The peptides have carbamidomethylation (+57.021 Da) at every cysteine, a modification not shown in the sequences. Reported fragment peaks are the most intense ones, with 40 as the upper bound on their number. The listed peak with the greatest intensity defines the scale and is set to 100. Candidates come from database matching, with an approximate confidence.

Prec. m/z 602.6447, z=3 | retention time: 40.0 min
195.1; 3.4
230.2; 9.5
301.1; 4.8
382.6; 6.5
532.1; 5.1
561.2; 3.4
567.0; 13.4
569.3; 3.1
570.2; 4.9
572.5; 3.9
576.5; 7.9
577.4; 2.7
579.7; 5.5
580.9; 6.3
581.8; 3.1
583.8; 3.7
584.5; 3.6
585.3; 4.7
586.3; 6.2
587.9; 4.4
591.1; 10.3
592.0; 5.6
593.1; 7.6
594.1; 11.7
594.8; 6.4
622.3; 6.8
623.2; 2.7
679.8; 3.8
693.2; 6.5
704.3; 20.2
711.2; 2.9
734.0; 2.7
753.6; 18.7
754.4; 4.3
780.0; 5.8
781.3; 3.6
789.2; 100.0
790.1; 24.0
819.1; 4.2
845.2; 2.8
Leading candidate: TQAVNSANSQFFINHK
Certainty: tentative, 60%
Could also be: none in contention
Annotated peaks: b(2) (230.2); b(3) (301.1); y(12)++ (704.3); y(13)++ (753.6); y(14)++ (789.2)

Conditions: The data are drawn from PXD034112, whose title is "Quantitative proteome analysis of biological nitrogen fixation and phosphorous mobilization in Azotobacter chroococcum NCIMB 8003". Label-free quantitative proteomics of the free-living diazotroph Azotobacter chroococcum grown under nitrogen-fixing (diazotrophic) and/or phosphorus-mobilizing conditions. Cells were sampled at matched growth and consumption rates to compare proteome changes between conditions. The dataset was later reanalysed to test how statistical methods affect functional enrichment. Conditions of this sample: organism: Azotobacter chroococcum; strain: NCIMB 8003; material: cells. enzyme=trypsin. Mass spectrometer Orbitrap Fusion, fragmentation CID. Fragment masses are of low resolution, good to about 0.5 m/z.